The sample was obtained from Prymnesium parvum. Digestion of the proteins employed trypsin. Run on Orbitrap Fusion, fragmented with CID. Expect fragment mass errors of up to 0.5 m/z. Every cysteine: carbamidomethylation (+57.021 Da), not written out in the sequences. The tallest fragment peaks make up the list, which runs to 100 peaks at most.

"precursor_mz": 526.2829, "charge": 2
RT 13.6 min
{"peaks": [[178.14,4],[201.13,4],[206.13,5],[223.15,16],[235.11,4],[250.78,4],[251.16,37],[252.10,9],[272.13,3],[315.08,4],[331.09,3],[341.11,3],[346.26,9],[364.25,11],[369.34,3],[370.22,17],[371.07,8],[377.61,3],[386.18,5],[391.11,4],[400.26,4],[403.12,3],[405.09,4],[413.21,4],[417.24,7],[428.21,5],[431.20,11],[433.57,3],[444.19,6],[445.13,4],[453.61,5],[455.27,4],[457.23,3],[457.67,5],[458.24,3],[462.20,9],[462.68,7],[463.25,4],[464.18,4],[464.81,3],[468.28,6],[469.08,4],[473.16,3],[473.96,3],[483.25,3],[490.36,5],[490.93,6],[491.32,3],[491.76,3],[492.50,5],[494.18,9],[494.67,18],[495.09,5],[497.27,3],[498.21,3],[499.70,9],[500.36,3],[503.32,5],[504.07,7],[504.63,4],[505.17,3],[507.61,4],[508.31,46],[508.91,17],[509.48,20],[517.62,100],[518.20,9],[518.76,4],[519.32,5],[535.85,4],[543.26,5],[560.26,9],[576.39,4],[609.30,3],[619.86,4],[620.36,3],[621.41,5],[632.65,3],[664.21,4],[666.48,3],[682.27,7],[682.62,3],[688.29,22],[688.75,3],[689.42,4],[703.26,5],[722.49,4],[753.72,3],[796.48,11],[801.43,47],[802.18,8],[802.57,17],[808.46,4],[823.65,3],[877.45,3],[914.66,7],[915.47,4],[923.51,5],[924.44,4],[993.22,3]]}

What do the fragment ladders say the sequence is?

The precursor m/z of 526.2829 at charge 2+ translates to a neutral mass of 1050.551 Da.

Reading from the C-terminal end, the y series starts at water plus a proton (19.018):
y(n) 431.20: +412.18 = an unread stretch
y(n) 560.26: +129.06 = E
y(n) 688.29: +128.03 = K/Q
y(n) 801.43: +113.14 = L/I
What remains between the final y ion and the whole peptide (MH+)? 250.13 = a gap (could be H + L/I, or S + Y, in either order)

b ladder as read from the N-terminus, with a proton (1.007) as the base:
b2 251.16: +250.15 = a gap (could be H + L/I, or S + Y, in either order)
b3 364.25: +113.09 = L/I
b5 621.41: +257.16 = a gap (could be A + W, or C(+57.02) + P, or E + K/Q, or R + T, in either order)
b7 877.45: +256.04 = a mass that would fit K/Q + K/Q
Mass difference, last b ion to MH+ minus H2O: 156.10 = R

Putting the steps together: <gap 250.15>L(K/Q)E<gap 256.04>R. This is not a full sequence. Any L could be I.

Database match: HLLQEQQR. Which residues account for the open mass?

250.15: HL, 250.143 by calculation
256.04: QQ, 256.117 by calculation
Calculated mass 1050.557 Da; observed 1050.551 Da.

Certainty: 99%
Annotated peaks: y3 = 431.20, y4 = 560.26, y5 = 688.29, y6 = 801.43, b2 = 251.16, b3 = 364.25, b5 = 621.41, b7 = 877.45, y3-H2O = 413.21, y4-NH3 = 543.26, b3-H2O = 346.26, a2 = 223.15, prec-H2O 2+ = 517.62